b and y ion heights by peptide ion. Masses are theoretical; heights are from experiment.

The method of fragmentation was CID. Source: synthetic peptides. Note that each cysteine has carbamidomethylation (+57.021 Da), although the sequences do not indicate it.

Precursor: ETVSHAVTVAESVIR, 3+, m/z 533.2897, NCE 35
175.119  12 y1
194.139  1 y3^2
231.098  1 b2
237.655  1 y4^2
288.203  36 y2
302.177  4 y5^2
313.151  2 b6^2
330.166  1 b3
337.695  24 y6^2
362.685  6 b7^2
387.229  56 y7^2
387.271  56 y3
413.209  8 b8^2
417.198  2 b4
437.753  18 y8^2
462.743  22 b9^2
474.303  75 y4
487.287  4 y9^2
498.261  44 b10^2
522.806  5 y10^2
554.257  28 b5
562.783  22 b11^2
591.336  1 y11^2
603.346  100 y5
606.299  19 b12^2
625.294  4 b6
634.852  4 y12^2
655.833  9 b13^2
674.383  81 y6
684.386  13 y13^2
712.375  16 b14^2
724.362  12 b7
734.910  3 y14^2
773.452  11 y7
825.410  14 b8
874.499  12 y8
924.479  9 b9
973.568  1 y9
995.516  3 b10
1124.558  1 b11

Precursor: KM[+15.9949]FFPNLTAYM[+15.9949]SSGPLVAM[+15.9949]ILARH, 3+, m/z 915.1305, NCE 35
276.138  1 b2
305.195  1 y5^2
312.178  1 y2
334.167  1 b5^2
378.713  1 y6^2
383.215  2 y3
391.189  1 b6^2
414.231  1 y7^2
423.206  1 b3
463.766  1 y8^2
496.299  3 y4
498.255  1 b8^2
520.308  1 y9^2
533.773  1 b9^2
568.834  2 y10^2
570.274  4 b4
597.345  2 y11^2
609.383  2 y5
615.305  1 b10^2
667.327  1 b5
684.377  2 y13^2
688.823  2 b11^2
732.339  1 b12^2
756.419  3 y6
757.895  2 y14^2
775.855  1 b13^2
781.370  2 b6
804.365  2 b14^2
827.456  7 y7
839.426  4 y15^2
874.945  5 y16^2
894.454  100 b7
925.469  2 y17^2
926.524  3 y8
958.968  2 b17^2
982.011  2 y18^2
994.486  1 b18^2
995.502  2 b8
1039.608  1 y9
1066.539  3 b9
1068.004  2 b19^2
1087.558  22 y20^2
1124.546  1 b20^2
1136.661  4 y10
1161.093  2 y21^2
1181.088  1 b21^2
1193.682  2 y11
1216.607  1 b22^2
1229.602  1 b10
1234.627  8 y22^2
1280.714  3 y12
1294.657  12 b23^2
1308.145  3 y23^2
1367.746  2 y13
1376.638  1 b11
1463.670  1 b12
1514.782  1 y14
1550.702  1 b13
1607.723  1 b14
1677.845  1 y15
1704.776  1 b15
1817.860  1 b16
1849.930  1 y17
1916.928  1 b17

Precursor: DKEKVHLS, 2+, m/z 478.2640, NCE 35
219.134  8 y2
228.134  1 y4^2
244.129  7 b2
251.137  4 b4^2
292.182  1 y5^2
356.193  6 y3
369.201  9 b6^2
373.172  15 b3
420.751  54 y7^2
425.743  100 b7^2
455.261  15 y4
501.267  4 b4
583.356  15 y5
600.335  7 b5
712.399  23 y6
737.394  17 b6
840.494  1 y7
850.478  3 b7

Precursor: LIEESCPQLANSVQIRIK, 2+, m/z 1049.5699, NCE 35
356.218  3 b3
416.298  14 y3
485.261  4 b4
529.382  18 y4
571.356  2 y10^2
572.293  5 b5
635.385  3 y11^2
657.441  38 y5
683.912  8 y12^2
732.323  8 b6
756.509  14 y6
763.927  16 y13^2
807.443  36 y14^2
829.376  4 b7
843.541  31 y7
936.486  55 y16^2
957.435  52 b8
957.584  52 y8
976.517  13 b17^2
993.028  16 y17^2
1028.621  49 y9
1070.519  13 b9
1141.556  36 b10
1141.705  36 y10
1255.599  3 b11
1269.764  5 y11
1342.631  2 b12
1366.817  100 y12
1441.699  4 b13
1526.847  13 y13
1569.758  3 b14
1613.879  11 y14
1682.842  3 b15
1742.922  1 y15
1838.943  3 b16
1952.027  1 b17

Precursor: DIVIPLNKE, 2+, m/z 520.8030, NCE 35
148.060  1 y1
229.118  25 b2
276.155  2 y2
300.671  2 y5^2
328.187  52 b3
357.213  1 y6^2
390.198  2 y3
406.747  7 y7^2
441.271  57 b4
447.276  2 b8^2
463.289  1 y8^2
503.282  3 y4
538.324  1 b5
600.335  100 y5
651.408  2 b6
713.419  44 y6
765.451  2 b7
812.488  42 y7
893.545  6 b8

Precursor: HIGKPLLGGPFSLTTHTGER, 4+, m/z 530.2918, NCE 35
175.119  10 y1
178.445  5 b5^3
181.095  1 y3^2
200.435  1 y5^3
216.139  1 b6^3
234.117  2 y6^3
251.150  23 b2
253.834  3 b7^3
267.163  2 b5^2
272.841  1 b8^3
300.148  15 y5^2
304.162  12 y2
308.172  2 b3
323.705  18 b6^2
324.199  18 b10^3
334.505  4 y9^3
350.672  8 y6^2
361.183  14 y3
373.222  2 b11^3
380.247  20 b7^2
383.528  5 y10^3
401.196  11 y7^2
402.233  9 b12^3
408.758  7 b8^2
415.879  12 y11^3
434.886  3 y12^3
436.267  9 b4
437.269  21 b9^2
462.231  33 y4
473.610  12 b14^3
491.588  4 y14^3
501.254  27 y9^2
507.293  4 b15^3
533.319  1 b5
559.329  10 b11^2
561.634  29 y16^3
574.788  3 y10^2
586.661  14 b17^3
599.290  28 y5
602.846  20 b12^2
604.332  8 y17^3
605.669  6 b18^3
623.315  96 y11^2
623.339  96 y18^3
646.404  9 b6
648.683  24 b19^3
651.826  26 y12^2
659.388  7 b13^2
680.336  100 y13^2
700.337  31 y6
709.911  6 b14^2
736.878  42 y14^2
759.488  4 b7
760.435  11 b15^2
793.420  3 y15^2
801.385  16 y7
816.509  5 b8
841.947  39 y16^2
873.531  4 b9
879.489  1 b17^2
914.469  6 y8
970.583  1 b10
972.521  1 b19^2
1001.501  5 y9
1117.652  1 b11
1148.569  1 y10
1245.622  1 y11
1302.644  1 y12
1317.768  1 b13
1359.665  1 y13

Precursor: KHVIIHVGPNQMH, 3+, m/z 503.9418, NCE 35
144.062  1 y2^2
156.077  6 y1
183.118  1 b3^2
208.092  1 y3^2
265.113  1 y4^2
266.161  1 b2
287.117  1 y2
296.202  1 b5^2
313.639  3 y5^2
342.150  2 y6^2
364.732  10 b6^2
365.230  10 b3
391.684  10 y7^2
414.266  7 b7^2
415.176  5 y3
442.777  6 b8^2
460.214  5 y8^2
478.314  2 b4
491.303  7 b9^2
516.756  2 y9^2
529.219  1 y4
548.325  3 b10^2
573.298  7 y10^2
591.398  1 b5
612.354  4 b11^2
622.832  13 y11^2
626.271  7 y5
677.874  20 b12^2
683.293  19 y6
691.362  100 y12^2
728.457  5 b6
782.361  5 y7
827.525  1 b7
884.547  1 b8
919.420  1 y8
981.599  1 b9
1032.504  1 y9
1095.642  1 b10
1145.588  2 y10
1244.657  1 y11